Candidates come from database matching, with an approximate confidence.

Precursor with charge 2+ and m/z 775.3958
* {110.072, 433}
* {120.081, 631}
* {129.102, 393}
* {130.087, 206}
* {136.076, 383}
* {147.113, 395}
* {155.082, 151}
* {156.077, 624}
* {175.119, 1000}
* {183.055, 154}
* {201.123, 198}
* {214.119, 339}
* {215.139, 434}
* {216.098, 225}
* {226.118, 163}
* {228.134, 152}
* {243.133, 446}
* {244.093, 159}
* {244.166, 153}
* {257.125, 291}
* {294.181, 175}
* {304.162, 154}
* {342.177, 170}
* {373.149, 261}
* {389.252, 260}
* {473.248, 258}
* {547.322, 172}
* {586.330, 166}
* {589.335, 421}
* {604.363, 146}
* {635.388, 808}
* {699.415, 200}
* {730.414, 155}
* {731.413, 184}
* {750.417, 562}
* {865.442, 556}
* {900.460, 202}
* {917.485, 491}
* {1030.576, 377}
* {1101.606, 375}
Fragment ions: 175.12 (y1), 389.25 (y3), 635.39 (y5), 750.42 (y6), 865.44 (y7), 243.13 (b2), 215.14 (a2), 342.18 (internal NNL), 120.08 (Imm-F)
Leading candidate: IETNNLDN[Deamidated]FVTIR
Estimated confidence: 99%
Mods: deamidation on N8
Error: -0.9 ppm
Bonds covered: 6 of 12
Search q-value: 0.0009
Precursor neutral mass: 1548.777 Da
Stretches of unproven order: I1-E2, T3-L6, F9-V10, T11-I12

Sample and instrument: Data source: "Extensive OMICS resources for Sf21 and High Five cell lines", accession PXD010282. The study's record names Spodoptera frugiperda and Trichoplusia ni. Experimental condition: strain: Sf21; material: cells; extract: tryptic peptides, high pH reversed-phase prefractionated; method: MaxQuant Andromeda peak list, HCD FTMS. Proteolytic enzyme: trypsin. Fragment peaks have been charge-reduced to 1+ wherever their charge could be determined.